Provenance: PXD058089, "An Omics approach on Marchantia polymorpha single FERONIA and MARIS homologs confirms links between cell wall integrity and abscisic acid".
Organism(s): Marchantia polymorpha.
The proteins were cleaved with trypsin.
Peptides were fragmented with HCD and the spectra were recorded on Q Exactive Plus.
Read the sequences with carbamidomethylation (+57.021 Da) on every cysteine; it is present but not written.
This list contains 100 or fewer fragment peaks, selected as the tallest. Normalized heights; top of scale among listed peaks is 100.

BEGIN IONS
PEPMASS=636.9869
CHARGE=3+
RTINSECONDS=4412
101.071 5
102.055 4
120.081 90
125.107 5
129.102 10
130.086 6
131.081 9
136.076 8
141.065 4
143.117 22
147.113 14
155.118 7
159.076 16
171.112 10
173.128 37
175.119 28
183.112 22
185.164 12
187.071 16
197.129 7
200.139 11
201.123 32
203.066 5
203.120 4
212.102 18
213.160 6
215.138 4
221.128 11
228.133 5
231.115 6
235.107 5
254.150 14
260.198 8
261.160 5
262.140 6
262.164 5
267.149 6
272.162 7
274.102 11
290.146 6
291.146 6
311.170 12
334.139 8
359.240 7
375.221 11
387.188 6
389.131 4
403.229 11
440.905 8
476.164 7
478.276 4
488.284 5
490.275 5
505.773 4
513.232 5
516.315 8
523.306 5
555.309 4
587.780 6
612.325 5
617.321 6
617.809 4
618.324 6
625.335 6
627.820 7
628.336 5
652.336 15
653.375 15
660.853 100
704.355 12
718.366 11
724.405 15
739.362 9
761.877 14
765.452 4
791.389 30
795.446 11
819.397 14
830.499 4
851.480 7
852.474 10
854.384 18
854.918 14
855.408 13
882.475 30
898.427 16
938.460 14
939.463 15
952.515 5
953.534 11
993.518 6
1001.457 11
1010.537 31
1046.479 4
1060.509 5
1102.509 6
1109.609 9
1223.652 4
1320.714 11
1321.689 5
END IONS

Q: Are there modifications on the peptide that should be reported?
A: No reportable modification.

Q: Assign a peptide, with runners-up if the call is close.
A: LSADSDPNVQSAAHLLDR
Conf.: 0.99

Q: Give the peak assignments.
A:
101.071  imm Q
131.081  int. SA-CO
141.065  int. SA-H2O
159.076  int. SA
173.128  a2
175.119  y1
183.112  b2-H2O
187.071  int. AD
200.139  int. VQ-CO
201.123  b2
203.066  int. DS
212.102  int. PN
228.133  int. VQ
254.150  b3-H2O
272.162  b3
274.102  int. SAD
290.146  y2
311.170  int. PNV
387.188  b4
389.131  int. ADSD
403.229  y3
505.773  y9(2+)
516.315  y4
555.309  y10(2+)
612.325  y11(2+)
652.336  y12-NH3(2+)
653.375  y5
660.853  y12(2+)
718.366  y13(2+)
724.405  y6
761.877  y14(2+)
795.446  y7
819.397  y15(2+)
854.918  y16(2+)
882.475  y8
898.427  y17(2+)
993.518  y9-NH3
1010.537  y9
1109.609  y10
1223.652  y11
1320.714  y12

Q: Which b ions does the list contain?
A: b2, b3 and b4.

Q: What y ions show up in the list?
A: y1, y2, y3, y4, y5, y6, y7, y8, y9, y10, y11, y12, y13, y14, y15, y16 and y17.

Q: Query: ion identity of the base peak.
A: For m/z 660.853, the assignment is y12(2+): the last 12 residues (PNVQSAAHLLDR), charge 2+.